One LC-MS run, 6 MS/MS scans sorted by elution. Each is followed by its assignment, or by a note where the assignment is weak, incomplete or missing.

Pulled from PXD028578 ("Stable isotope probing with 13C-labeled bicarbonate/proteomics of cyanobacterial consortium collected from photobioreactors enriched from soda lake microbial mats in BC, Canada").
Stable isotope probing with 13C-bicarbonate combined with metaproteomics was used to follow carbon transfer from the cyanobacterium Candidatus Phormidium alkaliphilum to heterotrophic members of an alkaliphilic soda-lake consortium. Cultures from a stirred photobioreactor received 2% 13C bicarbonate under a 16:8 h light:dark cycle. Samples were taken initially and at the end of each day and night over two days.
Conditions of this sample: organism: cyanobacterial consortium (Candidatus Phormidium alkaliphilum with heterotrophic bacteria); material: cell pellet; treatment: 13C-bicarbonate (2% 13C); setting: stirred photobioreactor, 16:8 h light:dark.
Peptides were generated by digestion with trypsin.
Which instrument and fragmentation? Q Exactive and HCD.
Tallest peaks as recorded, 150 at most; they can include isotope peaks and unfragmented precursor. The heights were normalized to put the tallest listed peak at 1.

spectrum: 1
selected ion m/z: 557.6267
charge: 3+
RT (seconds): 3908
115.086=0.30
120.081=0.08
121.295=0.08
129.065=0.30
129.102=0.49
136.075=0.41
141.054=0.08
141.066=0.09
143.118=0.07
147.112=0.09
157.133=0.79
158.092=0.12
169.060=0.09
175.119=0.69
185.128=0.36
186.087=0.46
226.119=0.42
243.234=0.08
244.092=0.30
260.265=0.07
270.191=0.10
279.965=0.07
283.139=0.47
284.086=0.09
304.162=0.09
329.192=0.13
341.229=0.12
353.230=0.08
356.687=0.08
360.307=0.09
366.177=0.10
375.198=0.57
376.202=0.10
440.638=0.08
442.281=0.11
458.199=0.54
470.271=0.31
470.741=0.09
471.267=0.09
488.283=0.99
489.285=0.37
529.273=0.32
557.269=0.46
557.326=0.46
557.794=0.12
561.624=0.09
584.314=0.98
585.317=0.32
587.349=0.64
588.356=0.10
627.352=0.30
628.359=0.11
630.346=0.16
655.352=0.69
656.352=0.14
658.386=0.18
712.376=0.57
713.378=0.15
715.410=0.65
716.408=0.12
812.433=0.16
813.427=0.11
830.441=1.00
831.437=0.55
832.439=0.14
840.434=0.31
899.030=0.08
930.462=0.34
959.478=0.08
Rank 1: RIAENAGQN(deam)GAVIAER as its M+1 isotope
Confidence: 90%
Formula: C68H116N24O25
Ions assigned: 129.07 is int AG, 157.13 is int IA-28, 158.09 is y1-17, 175.12 is y1, 185.13 is int IA, 186.09 is int NA, 244.09 is int EN, 270.19 is b2, 304.16 is y2, 341.23 is b3, 356.69 is b7^2+, 375.20 is y3, 376.20 is y3 M+1, 470.27 is b4, 470.74 is y9-18^2+, 488.28 is y4, 489.29 is y4 M+1, 584.31 is b5, 585.32 is b5 M+1, 587.35 is y5, 588.36 is y5 M+1, 627.35 is a6, 628.36 is a6 M+1, 655.35 is b6, 656.35 is b6 M+1, 658.39 is y6, 712.38 is b7, 713.38 is b7 M+1, 715.41 is y7, 716.41 is y7 M+1, 812.43 is y8-18, 830.44 is y8, 831.44 is y8 M+1, 832.44 is y8 M+2, 840.43 is b8

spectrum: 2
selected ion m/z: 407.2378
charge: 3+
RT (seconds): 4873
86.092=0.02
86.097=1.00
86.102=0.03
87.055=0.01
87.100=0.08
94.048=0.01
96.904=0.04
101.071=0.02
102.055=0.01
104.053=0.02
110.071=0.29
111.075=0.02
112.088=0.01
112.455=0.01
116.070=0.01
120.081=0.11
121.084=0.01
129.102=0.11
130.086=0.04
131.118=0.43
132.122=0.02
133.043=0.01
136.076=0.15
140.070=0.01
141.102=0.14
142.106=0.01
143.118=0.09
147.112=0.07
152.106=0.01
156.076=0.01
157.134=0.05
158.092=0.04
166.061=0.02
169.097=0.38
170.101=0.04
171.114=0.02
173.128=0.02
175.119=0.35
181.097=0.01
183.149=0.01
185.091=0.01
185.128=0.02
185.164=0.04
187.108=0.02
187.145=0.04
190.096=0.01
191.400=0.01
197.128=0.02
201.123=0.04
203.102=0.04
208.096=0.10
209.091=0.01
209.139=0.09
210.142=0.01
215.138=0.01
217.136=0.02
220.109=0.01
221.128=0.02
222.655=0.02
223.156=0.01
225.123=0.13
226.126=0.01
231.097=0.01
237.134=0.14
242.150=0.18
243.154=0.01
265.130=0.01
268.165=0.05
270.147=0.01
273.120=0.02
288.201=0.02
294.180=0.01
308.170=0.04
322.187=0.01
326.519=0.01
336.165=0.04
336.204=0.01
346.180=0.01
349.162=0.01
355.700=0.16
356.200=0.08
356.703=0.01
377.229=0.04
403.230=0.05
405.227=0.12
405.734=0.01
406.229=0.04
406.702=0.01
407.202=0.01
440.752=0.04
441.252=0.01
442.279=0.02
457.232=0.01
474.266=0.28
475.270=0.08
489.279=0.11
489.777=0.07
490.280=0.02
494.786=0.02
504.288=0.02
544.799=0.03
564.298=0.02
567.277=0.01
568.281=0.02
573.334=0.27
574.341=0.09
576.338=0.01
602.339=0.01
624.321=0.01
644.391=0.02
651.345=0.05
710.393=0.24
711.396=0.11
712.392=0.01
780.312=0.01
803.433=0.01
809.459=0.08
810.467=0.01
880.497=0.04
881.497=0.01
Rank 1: LQPAVHVAIDR as its M+1 isotope
Confidence: 99%
Formula: C54H91N17O15
Ions assigned: 86.10 is imm L/I, 87.10 is imm L/I M+1, 101.07 is imm Q, 110.07 is imm H, 111.08 is imm H M+1, 112.09 is imm R-17, 141.10 is int PA-28, 142.11 is int PA-28 M+1, 143.12 is int AV-28, 157.13 is int AI-28, 158.09 is y1-17, 169.10 is int PA, 170.10 is int PA M+1, 171.11 is int AV, 175.12 is y1, 185.13 is int AI, 209.14 is int VH-28, 210.14 is int VH-28 M+1, 225.12 is b2-17, 226.13 is b2-17 M+1, 237.13 is int VH, 242.15 is b2, 243.15 is b2 M+1, 268.17 is int PAV, 273.12 is y2-17, 308.17 is int AVH, 336.20 is int VHV, 355.70 is y6^2+, 356.20 is y6^2+ M+1, 356.70 is y6^2+ M+2, 403.23 is y3, 440.75 is y8^2+, 441.25 is y8^2+ M+1, 474.27 is y4, 475.27 is y4 M+1, 489.28 is y9^2+, 489.78 is y9^2+ M+1, 490.28 is y9^2+ M+2, 504.29 is int PAVHV, 544.80 is y10-17^2+, 573.33 is y5, 574.34 is y5 M+1, 710.39 is y6, 711.40 is y6 M+1, 809.46 is y7, 810.47 is y7 M+1, 880.50 is y8, 881.50 is y8 M+1

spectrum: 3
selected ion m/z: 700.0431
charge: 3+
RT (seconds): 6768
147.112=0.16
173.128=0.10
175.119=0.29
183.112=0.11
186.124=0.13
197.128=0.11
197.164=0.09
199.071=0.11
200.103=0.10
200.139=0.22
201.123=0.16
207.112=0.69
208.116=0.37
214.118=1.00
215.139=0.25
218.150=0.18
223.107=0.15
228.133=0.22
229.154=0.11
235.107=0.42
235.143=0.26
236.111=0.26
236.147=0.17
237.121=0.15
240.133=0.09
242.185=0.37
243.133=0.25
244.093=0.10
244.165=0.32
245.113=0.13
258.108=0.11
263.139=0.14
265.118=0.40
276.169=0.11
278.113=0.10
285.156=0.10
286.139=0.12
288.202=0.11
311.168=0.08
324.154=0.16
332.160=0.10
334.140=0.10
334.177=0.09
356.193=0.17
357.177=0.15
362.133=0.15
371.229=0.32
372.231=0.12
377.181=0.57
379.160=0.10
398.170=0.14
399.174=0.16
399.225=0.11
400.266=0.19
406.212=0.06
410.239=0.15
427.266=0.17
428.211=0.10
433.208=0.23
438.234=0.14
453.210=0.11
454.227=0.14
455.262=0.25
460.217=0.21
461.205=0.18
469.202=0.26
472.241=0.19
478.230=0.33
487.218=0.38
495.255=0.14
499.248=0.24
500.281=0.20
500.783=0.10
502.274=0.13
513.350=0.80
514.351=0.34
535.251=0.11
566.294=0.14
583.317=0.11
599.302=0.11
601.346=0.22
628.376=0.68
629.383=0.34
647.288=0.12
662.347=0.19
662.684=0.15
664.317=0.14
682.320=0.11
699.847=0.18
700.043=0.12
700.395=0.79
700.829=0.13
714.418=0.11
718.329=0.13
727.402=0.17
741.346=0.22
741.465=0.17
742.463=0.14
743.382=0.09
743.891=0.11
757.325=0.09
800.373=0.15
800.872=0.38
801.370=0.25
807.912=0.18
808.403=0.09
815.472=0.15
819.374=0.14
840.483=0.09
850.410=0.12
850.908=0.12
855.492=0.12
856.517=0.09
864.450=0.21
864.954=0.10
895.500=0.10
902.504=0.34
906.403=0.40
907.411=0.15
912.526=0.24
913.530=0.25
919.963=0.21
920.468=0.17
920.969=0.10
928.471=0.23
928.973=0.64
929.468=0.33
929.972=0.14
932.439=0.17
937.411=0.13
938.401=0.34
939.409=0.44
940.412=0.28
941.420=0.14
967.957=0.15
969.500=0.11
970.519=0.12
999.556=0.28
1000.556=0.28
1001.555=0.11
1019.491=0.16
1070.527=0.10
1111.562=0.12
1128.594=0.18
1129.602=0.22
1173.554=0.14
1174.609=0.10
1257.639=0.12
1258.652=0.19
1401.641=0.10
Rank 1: LKELENLEESGNLDLRPK as its M+1 isotope
Confidence: 45%
Alternatives: LKELEN(deam)LEESGNLDLRPK [40%]
A deamidated peptide is hard to tell from a heavier isotope of the unmodified one.
Ions assigned, assuming the first: 147.11 is y1, 242.19 is b2, 244.17 is y2, 285.16 is int GNL, 357.18 is int LEN, 371.23 is b3, 372.23 is b3 M+1, 400.27 is y3, 500.28 is y9^2+, 500.78 is y9^2+ M+1, 513.35 is y4, 514.35 is y4 M+1, 628.38 is y5, 629.38 is y5 M+1, 727.40 is b6, 741.47 is y6, 742.46 is y6 M+1, 840.48 is b7, 895.50 is y8-17, 912.53 is y8, 913.53 is y8 M+1, 919.96 is y16-17^2+, 920.47 is y16-17^2+ M+1, 920.97 is y16-17^2+ M+2, 928.47 is y16^2+, 928.97 is y16^2+ M+1, 929.47 is y16^2+ M+2, 929.97 is y16^2+ M+3, 999.56 is y9, 1000.56 is y9 M+1, 1001.56 is y9 M+2, 1111.56 is y10-17, 1128.59 is y10, 1129.60 is y10 M+1, 1257.64 is y11, 1258.65 is y11 M+1

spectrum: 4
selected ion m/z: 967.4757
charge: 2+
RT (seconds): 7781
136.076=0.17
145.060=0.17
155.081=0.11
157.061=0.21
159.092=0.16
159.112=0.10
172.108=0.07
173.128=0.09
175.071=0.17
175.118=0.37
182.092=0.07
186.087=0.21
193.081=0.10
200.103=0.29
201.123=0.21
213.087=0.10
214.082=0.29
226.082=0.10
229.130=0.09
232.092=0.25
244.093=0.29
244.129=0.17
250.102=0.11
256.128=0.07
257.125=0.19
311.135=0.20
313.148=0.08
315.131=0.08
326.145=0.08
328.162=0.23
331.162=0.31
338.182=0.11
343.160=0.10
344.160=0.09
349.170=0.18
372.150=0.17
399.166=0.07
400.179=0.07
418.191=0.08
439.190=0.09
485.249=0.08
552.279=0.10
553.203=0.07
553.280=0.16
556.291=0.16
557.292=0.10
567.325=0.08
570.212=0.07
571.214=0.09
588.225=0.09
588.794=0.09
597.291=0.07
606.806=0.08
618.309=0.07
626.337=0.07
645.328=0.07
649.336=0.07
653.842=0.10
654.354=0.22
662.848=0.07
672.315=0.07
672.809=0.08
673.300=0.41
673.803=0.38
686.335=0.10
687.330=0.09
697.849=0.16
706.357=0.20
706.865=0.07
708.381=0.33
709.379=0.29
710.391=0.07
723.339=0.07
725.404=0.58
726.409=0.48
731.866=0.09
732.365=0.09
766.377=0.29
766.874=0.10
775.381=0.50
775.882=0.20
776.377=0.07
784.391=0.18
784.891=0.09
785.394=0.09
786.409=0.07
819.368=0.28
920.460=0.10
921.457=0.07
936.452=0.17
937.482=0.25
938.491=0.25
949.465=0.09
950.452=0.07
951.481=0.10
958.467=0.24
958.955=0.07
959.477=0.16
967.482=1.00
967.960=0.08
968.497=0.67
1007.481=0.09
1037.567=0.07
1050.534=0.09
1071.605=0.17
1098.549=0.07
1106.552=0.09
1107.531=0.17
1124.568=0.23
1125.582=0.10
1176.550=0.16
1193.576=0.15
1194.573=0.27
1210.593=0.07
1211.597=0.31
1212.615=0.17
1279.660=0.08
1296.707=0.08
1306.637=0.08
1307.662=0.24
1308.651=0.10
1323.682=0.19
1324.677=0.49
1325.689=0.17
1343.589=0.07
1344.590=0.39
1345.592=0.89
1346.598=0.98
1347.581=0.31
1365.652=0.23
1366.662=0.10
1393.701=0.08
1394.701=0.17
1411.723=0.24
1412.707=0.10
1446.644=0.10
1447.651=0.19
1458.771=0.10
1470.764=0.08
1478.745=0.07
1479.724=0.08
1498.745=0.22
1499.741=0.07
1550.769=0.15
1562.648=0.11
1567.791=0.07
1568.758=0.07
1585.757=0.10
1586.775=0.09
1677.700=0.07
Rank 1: QAQQLRPDWSLSSSVGSS as its M+1 isotope
Confidence: 90%
Formula: C81H129N25O30
Ions assigned: 159.09 is imm W, 172.11 is a2, 175.07 is y2-18, 182.09 is b2-18, 193.08 is y2, 200.10 is b2, 232.09 is y3-18, 244.13 is int SVG, 250.10 is y3, 311.14 is b3-17, 328.16 is b3, 331.16 is y4-18, 349.17 is y4, 399.17 is int PDW, 418.19 is y5-18, 439.19 is b4-17, 552.28 is b5-17, 553.28 is b9-18^2+, 597.29 is b10-17^2+, 708.38 is b6-17, 709.38 is b6-17 M+1, 725.40 is b6, 726.41 is b6 M+1, 920.46 is b8-17, 921.46 is b8-17 M+1, 937.48 is b8, 938.49 is b8 M+1, 958.47 is p-17^2+, 1193.58 is b10-17, 1194.57 is b10-17 M+1, 1210.59 is b10, 1211.60 is b10 M+1, 1306.64 is b11-17, 1323.68 is b11, 1324.68 is b11 M+1, 1325.69 is b11 M+2, 1479.72 is b13-18

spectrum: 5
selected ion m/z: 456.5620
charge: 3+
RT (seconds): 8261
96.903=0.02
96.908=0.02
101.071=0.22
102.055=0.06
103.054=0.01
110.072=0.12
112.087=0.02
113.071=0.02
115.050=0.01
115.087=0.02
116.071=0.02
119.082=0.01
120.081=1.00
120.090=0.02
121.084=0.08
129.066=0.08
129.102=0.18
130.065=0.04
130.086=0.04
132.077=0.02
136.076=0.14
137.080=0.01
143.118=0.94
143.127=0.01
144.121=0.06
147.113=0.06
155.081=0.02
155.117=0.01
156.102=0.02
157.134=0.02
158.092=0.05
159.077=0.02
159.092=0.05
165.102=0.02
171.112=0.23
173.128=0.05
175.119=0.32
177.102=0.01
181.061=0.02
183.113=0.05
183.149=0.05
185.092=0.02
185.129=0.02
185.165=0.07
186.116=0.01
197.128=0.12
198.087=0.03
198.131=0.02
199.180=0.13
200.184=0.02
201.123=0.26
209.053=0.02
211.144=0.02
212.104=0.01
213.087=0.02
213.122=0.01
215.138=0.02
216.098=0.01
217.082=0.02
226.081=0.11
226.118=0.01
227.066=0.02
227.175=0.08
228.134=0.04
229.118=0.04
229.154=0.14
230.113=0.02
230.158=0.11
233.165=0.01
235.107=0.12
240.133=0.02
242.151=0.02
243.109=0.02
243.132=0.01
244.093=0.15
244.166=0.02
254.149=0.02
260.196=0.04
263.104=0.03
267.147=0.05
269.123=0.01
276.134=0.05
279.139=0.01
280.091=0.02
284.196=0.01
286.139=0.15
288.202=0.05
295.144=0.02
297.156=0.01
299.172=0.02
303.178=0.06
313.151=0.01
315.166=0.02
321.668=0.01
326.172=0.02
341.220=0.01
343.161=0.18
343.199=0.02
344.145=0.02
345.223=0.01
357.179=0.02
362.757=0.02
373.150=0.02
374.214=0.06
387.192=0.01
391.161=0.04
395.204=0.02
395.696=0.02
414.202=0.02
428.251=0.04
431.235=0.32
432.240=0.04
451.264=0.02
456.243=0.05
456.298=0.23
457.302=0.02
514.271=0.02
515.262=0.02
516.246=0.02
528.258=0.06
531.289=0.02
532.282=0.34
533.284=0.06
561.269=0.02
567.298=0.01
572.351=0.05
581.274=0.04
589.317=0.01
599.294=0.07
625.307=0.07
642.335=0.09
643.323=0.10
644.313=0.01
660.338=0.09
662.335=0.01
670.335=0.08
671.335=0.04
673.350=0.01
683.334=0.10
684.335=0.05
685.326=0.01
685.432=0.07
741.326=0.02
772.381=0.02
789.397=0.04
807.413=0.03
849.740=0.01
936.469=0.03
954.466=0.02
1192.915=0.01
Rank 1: GIQDFFQTGAQR
Confidence: 75%
Ions assigned: 101.07 is imm Q, 112.09 is imm R-17, 120.08 is imm F, 121.08 is imm F M+1, 129.07 is int GA, 143.12 is a2, 144.12 is a2 M+1, 158.09 is y1-17, 159.08 is int TG, 171.11 is b2, 175.12 is y1, 212.10 is int QT-18, 216.10 is int QD-28, 230.11 is int QT, 235.11 is int DF-28, 242.15 is int IQ, 244.09 is int QD, 263.10 is int DF, 267.15 is int FF-28, 276.13 is int FQ, 295.14 is int FF, 299.17 is b3, 303.18 is y2, 321.67 is y6-18^2+, 357.18 is int IQD, 374.21 is y3, 391.16 is int QDF, 395.20 is y7-18^2+, 395.70 is y7-17^2+, 414.20 is b4, 431.24 is y4, 432.24 is y4 M+1, 514.27 is y5-18, 515.26 is y5-17, 532.28 is y5, 533.28 is y5 M+1, 561.27 is b5, 599.29 is y10^2+, 642.34 is y6-18, 643.32 is y6-17, 660.34 is y6, 684.34 is p^2+, 789.40 is y7-18, 807.41 is y7, 936.47 is y8-18, 954.47 is y8

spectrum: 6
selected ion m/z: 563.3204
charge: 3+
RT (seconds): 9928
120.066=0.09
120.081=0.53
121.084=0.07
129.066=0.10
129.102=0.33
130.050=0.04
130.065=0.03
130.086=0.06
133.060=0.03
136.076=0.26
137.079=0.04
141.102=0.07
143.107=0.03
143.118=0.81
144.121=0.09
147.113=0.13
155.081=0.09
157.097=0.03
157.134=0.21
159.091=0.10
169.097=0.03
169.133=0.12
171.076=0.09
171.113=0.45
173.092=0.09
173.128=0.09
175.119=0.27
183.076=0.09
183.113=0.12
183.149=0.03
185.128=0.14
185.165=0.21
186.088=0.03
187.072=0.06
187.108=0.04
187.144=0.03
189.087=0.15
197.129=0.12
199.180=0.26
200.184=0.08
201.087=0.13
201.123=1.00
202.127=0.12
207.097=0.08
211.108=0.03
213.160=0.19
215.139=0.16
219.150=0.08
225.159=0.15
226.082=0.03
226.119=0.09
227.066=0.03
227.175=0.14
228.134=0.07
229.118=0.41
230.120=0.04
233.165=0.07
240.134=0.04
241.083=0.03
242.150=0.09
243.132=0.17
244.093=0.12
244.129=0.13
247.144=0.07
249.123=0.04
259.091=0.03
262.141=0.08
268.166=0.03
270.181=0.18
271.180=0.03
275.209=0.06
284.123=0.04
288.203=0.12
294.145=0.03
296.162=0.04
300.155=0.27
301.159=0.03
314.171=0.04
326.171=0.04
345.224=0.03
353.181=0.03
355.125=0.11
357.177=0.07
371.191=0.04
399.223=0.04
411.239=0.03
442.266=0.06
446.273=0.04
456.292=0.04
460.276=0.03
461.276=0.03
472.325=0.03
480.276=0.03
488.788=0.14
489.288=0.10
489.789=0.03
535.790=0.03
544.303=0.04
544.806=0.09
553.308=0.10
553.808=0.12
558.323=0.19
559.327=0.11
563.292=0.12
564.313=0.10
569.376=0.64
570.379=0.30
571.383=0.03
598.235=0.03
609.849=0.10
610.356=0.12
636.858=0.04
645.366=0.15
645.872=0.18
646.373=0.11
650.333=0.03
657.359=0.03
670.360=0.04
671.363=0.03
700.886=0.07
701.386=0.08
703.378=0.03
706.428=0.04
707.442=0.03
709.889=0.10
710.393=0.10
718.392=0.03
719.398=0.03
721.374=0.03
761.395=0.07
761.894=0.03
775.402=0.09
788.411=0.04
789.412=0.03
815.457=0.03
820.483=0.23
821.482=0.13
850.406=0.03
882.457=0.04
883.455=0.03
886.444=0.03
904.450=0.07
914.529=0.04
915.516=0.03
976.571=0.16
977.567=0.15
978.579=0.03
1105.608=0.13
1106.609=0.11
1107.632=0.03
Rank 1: GLVEEALGIFR(me)NISR
Confidence: 35%
Ions assigned: 120.08 is imm F, 121.08 is imm F M+1, 143.12 is a2, 144.12 is a2 M+1, 171.11 is b2, 175.12 is y1, 242.15 is int ALG, 270.18 is b3, 296.16 is int EAL-18, 314.17 is int EAL, 371.19 is int EALG, 399.22 is b4, 460.28 is y7^2+, 480.28 is y8-17^2+, 488.79 is y8^2+, 489.29 is y8^2+ M+1, 489.79 is y8^2+ M+2, 636.86 is y11-17^2+, 645.37 is y11^2+, 645.87 is y11^2+ M+1, 646.37 is y11^2+ M+2, 657.36 is b12^2+, 700.89 is y12-18^2+, 701.39 is y12-18^2+ M+1, 709.89 is y12^2+, 710.39 is y12^2+ M+1, 976.57 is y8, 977.57 is y8 M+1, 978.58 is y8 M+2